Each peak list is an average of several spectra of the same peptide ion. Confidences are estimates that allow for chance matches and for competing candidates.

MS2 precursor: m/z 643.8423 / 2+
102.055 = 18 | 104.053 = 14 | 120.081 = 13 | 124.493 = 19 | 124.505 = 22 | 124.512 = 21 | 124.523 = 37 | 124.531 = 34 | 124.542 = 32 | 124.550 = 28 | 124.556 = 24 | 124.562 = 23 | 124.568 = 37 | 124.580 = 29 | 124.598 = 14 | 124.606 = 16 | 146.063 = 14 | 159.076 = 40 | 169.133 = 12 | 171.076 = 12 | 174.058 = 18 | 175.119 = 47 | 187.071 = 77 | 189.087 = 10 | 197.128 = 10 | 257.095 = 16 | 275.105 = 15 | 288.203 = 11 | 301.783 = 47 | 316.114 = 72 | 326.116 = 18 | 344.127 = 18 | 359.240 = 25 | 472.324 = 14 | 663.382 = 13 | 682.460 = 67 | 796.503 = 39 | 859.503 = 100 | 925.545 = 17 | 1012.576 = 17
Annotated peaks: 175.119 y1; 288.203 y2; 359.240 y3; 472.324 y4; 682.460 y6; 796.503 y7; 925.545 y8; 1012.576 y9; 174.058 b1; 275.105 b2; 257.095 b2-H2O; 344.127 b3-H2O; 146.063 a1; 102.055 imm(E); 104.053 imm(M)
Possible sequences:
1) (+42.01)-MTSENPLLALR (confidence 99%)
Monoisotopic mass: 1285.6700 Da
Matched intensity: 32%
Source protein: Bifunctional chorismate mutase/prephenate dehydratase (pheA, P0A9J8)
Position in protein: 1-11
Species: Escherichia coli
Order not shown by the fragments: P6-L7

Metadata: Biological source: Escherichia coli. The data were collected using HCD fragmentation.